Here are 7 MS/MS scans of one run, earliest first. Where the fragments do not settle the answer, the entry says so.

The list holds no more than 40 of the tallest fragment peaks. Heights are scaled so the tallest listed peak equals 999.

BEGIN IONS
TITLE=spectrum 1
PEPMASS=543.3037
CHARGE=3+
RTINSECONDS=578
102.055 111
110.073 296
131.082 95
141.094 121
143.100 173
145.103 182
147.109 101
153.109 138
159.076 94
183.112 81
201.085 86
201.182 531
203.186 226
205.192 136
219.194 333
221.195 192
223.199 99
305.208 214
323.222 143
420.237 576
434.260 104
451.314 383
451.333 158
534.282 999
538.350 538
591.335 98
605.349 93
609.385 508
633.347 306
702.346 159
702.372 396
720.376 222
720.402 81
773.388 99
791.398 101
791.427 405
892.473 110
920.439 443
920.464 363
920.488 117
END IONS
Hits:
1) (itraq8)-N(deam)NVSAEVASK(itraq8): 0.98
Elemental formula: C55[13C]14H118N18[15N]2O24
Intensity explained: 54%
Labelled peaks: 102.055 [immonium E], 131.082 [internal-SA-CO], 159.076 [internal-SA], 201.085 [internal-AE], 420.237 [b1], 451.314 [y1], 534.282 [b2], 538.350 [y2], 605.349 [a3], 609.385 [y3], 633.347 [b3], 702.372 [b4-H2O], 720.376 [b4], 791.427 [b5], 920.464 [b6]

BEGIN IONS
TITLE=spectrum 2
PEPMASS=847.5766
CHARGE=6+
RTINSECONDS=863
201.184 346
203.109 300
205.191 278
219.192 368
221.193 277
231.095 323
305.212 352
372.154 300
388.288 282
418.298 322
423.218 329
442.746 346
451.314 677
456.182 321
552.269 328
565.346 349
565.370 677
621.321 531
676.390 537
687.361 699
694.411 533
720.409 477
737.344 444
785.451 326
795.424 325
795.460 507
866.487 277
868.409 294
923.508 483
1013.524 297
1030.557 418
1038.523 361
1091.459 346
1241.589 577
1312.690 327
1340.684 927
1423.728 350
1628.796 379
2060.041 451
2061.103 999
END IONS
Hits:
1) (itraq8)-IGNSHAEGGNVTADK(itraq8)PPVEEGQNQEMVTEASQEN(deam)GATENK(itraq8): 0.85
2) anything else: 0.15
Elemental formula: C189[13C]21H339N60[15N]3O80S
Intensity explained: 56%
Species: Arachis hypogaea
Labelled peaks: 231.095 [internal-TE], 305.212 [whole tag], 372.154 [internal-NQE], 418.298 [b1], 442.746 [b6 2+], 451.314 [y1], 552.269 [internal-PPVEE], 565.370 [y2], 621.321 [b10 2+], 676.390 [b4], 687.361 [b15 3+], 694.411 [y3], 795.460 [y4], 866.487 [y5], 923.508 [y6], 1013.524 [b7], 1030.557 [b15 2+], 1038.523 [y7], 1312.690 [a11], 1340.684 [b11], 1423.728 [b12-H2O]

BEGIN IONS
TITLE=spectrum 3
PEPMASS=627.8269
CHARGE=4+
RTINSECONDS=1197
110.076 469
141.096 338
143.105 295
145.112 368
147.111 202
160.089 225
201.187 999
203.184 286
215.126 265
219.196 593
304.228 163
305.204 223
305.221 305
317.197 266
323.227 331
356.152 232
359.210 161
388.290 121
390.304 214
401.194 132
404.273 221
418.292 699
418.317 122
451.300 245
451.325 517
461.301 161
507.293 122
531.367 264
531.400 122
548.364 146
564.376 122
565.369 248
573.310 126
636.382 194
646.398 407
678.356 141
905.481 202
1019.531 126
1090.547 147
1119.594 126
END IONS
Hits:
1) (itraq8)-IIDSN(deam)GNAADLPEEQANK(itraq8): 0.80
2) anything else: 0.20
Labelled peaks: 390.304 [a1], 418.292 [b1], 451.325 [y1], 565.369 [y2], 646.398 [b3], 905.481 [b6], 1019.531 [b7], 1090.547 [b8], 1119.594 [y7]

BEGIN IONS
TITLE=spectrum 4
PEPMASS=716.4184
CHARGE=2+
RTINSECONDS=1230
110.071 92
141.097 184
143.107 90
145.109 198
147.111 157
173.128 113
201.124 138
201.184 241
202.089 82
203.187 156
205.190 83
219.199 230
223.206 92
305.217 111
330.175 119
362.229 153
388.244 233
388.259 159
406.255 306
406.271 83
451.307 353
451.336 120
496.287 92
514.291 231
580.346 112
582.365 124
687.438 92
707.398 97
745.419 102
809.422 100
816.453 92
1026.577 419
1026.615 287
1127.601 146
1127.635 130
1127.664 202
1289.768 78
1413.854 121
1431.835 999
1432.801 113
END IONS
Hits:
1) (itraq8)-TPLAYMK(itraq8): 0.95
Elemental formula: C52[13C]14H110N14[15N]2O16S
Intensity explained: 35%
Labelled peaks: 406.255 [b1], 451.307 [y1], 582.365 [y2], 687.438 [b4], 745.419 [y3], 816.453 [y4], 1026.577 [y6], 1431.835 [p]

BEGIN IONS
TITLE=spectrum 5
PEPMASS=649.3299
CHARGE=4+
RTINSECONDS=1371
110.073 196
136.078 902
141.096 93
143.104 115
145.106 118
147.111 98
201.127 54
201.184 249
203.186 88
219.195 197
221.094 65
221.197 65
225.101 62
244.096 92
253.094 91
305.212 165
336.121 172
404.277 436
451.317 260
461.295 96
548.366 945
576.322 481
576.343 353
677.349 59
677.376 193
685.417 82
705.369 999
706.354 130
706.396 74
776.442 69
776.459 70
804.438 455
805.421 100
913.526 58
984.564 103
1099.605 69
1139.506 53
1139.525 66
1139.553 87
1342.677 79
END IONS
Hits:
1) (itraq8)-VGDEVYGDINEN(deam)ALDHPK(itraq8): 0.60
2) (itraq8)-VGDEVYGDIN(deam)ENALDHPK(itraq8): 0.25
3) (itraq8)-VGDEVYGDINENALDHPK(itraq8) via the M+1 peak: 0.10
Species: Arachis hypogaea
Labelled peaks for the first candidate: 110.073 [immonium H], 136.078 [immonium Y], 305.212 [whole tag], 404.277 [b1], 451.317 [y1], 461.295 [b2], 548.366 [y2], 576.322 [b3], 685.417 [y3], 705.369 [b4], 776.442 [a5], 804.438 [b5], 805.421 [y12-H2O 2+], 913.526 [y5], 984.564 [y6], 1099.605 [y7], 1139.553 [b8], 1342.677 [y9]

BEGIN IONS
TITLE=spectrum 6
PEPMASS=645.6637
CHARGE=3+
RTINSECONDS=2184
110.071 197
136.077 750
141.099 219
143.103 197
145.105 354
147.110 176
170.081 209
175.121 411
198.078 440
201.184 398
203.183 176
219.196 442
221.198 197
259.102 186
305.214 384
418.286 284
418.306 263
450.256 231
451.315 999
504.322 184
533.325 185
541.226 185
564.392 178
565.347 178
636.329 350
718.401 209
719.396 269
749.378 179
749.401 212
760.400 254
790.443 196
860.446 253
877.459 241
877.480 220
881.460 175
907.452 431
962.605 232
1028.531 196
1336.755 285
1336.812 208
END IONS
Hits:
1) (itraq8)-LQGN(deam)YFFQEQLSR: 0.55
2) (itraq8)-LQ(deam)GNYFFQEQLSR: 0.05
3) anything else: 0.40
Labelled peaks for the first candidate: 136.077 [immonium Y], 175.121 [y1], 305.214 [whole tag], 718.401 [b4], 760.400 [y6], 881.460 [b5], 907.452 [y7], 1028.531 [b6]

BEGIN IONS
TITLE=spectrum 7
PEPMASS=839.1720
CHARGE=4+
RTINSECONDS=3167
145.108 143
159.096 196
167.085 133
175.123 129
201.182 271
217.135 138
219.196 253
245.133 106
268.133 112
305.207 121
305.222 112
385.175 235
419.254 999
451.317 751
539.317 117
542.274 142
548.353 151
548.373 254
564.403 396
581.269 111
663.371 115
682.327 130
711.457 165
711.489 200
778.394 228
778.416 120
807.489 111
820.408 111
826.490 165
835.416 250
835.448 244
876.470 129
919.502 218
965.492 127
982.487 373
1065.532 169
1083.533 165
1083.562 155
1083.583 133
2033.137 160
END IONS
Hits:
1) (itraq8)-NPFDGFTPSVPTGETLTFADEN(deam)FIK(itraq8): 0.85
2) anything else: 0.15
Elemental formula: C140[13C]14H229N33[15N]2O48
Intensity explained: 45%
Labelled peaks: 419.254 [b1], 451.317 [y1], 564.403 [y2], 663.371 [b3], 711.457 [y3], 778.394 [b4], 826.490 [y4], 835.416 [b5], 982.487 [b6], 1065.532 [b7-H2O], 1083.533 [b7]

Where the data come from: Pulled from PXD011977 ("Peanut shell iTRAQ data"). Material from Arachis hypogaea was analysed. Digested with trypsin. For these measurements the instrument was TripleTOF 5600.